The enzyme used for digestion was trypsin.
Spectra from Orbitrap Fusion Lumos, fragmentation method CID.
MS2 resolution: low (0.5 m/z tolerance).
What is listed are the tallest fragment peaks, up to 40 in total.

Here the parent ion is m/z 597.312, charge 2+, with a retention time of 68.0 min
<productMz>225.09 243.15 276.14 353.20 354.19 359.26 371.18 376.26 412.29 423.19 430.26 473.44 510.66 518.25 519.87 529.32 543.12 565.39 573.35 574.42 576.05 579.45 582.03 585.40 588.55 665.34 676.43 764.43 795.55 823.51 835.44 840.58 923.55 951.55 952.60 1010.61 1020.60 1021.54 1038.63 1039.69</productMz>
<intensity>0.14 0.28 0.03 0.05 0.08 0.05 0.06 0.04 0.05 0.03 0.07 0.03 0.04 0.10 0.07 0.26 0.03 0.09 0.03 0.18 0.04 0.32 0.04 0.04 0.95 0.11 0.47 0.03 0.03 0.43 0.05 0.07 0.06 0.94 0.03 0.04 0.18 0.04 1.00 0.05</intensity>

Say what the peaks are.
{"y_2": 243.15, "y_3": 371.18, "y_4": 518.25, "y_5": 665.34, "y_6": 764.43, "y_7": 835.44, "b_1": 359.26, "b_2": 430.26, "b_3": 529.32, "b_4": 676.43, "b_5": 823.51, "b_6": 951.55, "b_7": 1038.63, "y_2-18": 225.09, "y_3-18": 353.20, "y_3-17": 354.19, "b_2-18": 412.29, "b_7-18": 1020.60, "a_5": 795.55, "a_6": 923.55, "a_7": 1010.61, "precursor-18^2+": 588.55, "b_6 13C": 952.60, "b_7 13C": 1039.69}

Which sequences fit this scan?
(+229.16)-EAVFFQSH
P(correct): 99%

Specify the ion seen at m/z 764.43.
The annotation at m/z 764.43 is y_6, which stands for the last 6 residues (VFFQSH), charge 1+.

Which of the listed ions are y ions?
y2, y3, y4, y5, y6 and y7.

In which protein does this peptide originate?
DNA-directed RNA polymerase II subunit RPB9 (POLR2I, P36954), residues 93 to 100.

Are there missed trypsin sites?
No site was missed.